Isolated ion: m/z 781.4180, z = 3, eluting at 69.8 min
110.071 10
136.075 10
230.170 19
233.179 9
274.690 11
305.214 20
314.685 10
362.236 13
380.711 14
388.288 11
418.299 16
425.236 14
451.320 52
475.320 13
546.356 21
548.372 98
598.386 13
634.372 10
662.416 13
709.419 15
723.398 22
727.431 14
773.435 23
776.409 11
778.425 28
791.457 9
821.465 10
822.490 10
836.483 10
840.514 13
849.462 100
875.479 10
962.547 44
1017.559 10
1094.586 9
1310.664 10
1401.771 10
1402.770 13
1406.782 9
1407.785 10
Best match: (tmtpro)-LSESGAIMTDLEENPK(tmtpro) (0.99)
Modified residues: a TMTpro tag on the N-terminus and a TMTpro tag on K16
Precursor mass error: -0.4 ppm
Explained intensity: 54%
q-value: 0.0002
Taxon: Homo sapiens
Measured neutral mass: 2341.232 Da
Stretches of unproven order: S2-E3, S4-G5, M8-E12
Labelled peaks: y2^2 274.690; cleaved tag 305.214; b1 418.299; y1 451.320; y2 548.372; b3 634.372; y3 662.416; b5 778.425; y4 791.457; a6 821.465; b6 849.462; b7 962.547

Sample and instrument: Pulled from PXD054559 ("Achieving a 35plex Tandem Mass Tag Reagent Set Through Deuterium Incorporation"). Taxon: Homo sapiens. Recorded for this sample: material: cells. Proteolysis: trypsin. The fragments were produced by HCD.